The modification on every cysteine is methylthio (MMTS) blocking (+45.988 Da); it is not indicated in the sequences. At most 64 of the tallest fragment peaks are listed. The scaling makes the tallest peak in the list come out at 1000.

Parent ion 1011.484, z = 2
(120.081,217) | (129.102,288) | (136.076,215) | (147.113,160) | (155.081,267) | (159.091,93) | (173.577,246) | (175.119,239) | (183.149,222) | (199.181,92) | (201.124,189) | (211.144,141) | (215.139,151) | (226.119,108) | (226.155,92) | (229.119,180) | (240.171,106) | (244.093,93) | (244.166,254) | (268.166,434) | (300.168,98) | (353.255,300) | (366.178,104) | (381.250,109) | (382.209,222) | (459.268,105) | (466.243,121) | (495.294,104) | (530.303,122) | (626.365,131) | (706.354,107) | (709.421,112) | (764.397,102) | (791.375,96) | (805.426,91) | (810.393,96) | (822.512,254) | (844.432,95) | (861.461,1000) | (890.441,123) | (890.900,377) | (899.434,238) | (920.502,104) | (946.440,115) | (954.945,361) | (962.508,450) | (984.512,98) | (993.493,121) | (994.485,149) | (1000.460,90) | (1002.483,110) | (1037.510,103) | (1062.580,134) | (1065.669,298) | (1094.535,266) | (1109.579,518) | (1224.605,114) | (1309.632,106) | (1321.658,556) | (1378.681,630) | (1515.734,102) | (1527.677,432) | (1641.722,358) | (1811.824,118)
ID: LPGINCGPDFTPSFANLGR
Chance of being right: 0.99
Monoisotopic mass: 2020.9499 Da; Explained intensity: 55%; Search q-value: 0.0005; Species: Mus musculus
Peak annotations: 120.081 F immonium; 155.081 internal-PG; 175.119 y1; 183.149 a2; 211.144 b2; 240.171 a3; 268.166 b3; 353.255 a4; 381.250 b4; 382.209 internal-PGIN; 459.268 y4; 495.294 b5; 530.303 y5; 844.432 y8-NH3; 861.461 y8; 954.945 y18++; 962.508 y9; 1002.483 precursor-H2O++; 1109.579 y10; 1224.605 y11; 1321.658 y12; 1378.681 y13; 1527.677 y14; 1641.722 y15; 1811.824 y17

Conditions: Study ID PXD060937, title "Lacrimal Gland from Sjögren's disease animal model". Sample from Mus musculus. The study compares the lacrimal gland proteome of a mouse model of Sjögren's disease and aqueous-deficient dry eye with wild-type control mice. Lacrimal glands from 38-week-old male NOD-derived NOR/LtJ mice and age- and sex-matched BALB/c controls were analysed by label-free quantitative proteomics. Digest: trypsin. How were the spectra acquired? On Orbitrap Fusion ETD, using HCD.